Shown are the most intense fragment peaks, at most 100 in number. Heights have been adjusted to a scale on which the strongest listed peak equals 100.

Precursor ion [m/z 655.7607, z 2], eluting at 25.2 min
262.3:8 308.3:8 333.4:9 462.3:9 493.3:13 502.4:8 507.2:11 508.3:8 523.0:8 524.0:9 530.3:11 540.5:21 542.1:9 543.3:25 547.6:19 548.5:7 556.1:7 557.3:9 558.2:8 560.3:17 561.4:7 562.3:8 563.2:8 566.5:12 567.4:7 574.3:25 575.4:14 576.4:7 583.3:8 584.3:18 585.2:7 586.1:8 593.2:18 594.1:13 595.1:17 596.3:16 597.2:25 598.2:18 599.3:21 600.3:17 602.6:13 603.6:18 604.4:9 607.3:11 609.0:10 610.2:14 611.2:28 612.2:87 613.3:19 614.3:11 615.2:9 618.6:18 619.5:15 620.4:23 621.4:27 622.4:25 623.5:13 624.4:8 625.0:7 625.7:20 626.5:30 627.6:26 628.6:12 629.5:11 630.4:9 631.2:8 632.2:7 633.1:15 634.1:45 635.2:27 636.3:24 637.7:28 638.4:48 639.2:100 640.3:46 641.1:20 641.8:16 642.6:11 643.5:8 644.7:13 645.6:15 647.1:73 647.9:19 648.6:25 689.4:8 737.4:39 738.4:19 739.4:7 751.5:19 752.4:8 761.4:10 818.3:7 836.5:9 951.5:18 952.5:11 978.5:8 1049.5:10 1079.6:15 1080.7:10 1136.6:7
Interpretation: GC[Propionamide]QDVDEC[Carbamidomethyl]ASR
P(correct): 0.90
Alternatives: nothing close
Mods: propionamide on C2 and carbamidomethylation on C8
Chemical formula: C48H79N17O22S2
Error: +3.2 ppm
Bonds covered: 9 of 10
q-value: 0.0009
From protein: Latent-transforming growth factor beta-binding protein 2 (LTBP2, Q14767)
Location: 1048-1058
Taxon: Homo sapiens
Order not shown by the fragments: G1-C2
Peak identities: 262.3 (y(2)); 333.4 (y(3)); 493.3 (y(4)); 540.5 (y(9)^2); 557.3 (b(5)-NH3); 574.3 (b(5)); 647.1 (p-H2O^2); 689.4 (b(6)); 737.4 (y(6)); 738.4 (y(6) 13C); 836.5 (y(7)); 951.5 (y(8)); 952.5 (y(8) 13C); 978.5 (b(8)); 1049.5 (b(9)); 1079.6 (y(9)); 1080.7 (y(9) 13C); 1136.6 (b(10))

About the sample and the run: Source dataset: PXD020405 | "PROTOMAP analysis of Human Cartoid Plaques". The biological material was derived from Homo sapiens. Sample details: material: carotid atherosclerotic plaque tissue; clinical group: carotid atherosclerosis; method: SDS-PAGE in-gel tryptic digest, label-free LC-MS/MS; fraction: gel band 2. The digesting enzyme was trypsin. Precursors were fragmented using CID. Fragments were measured at unit resolution, so match them within 0.5 m/z.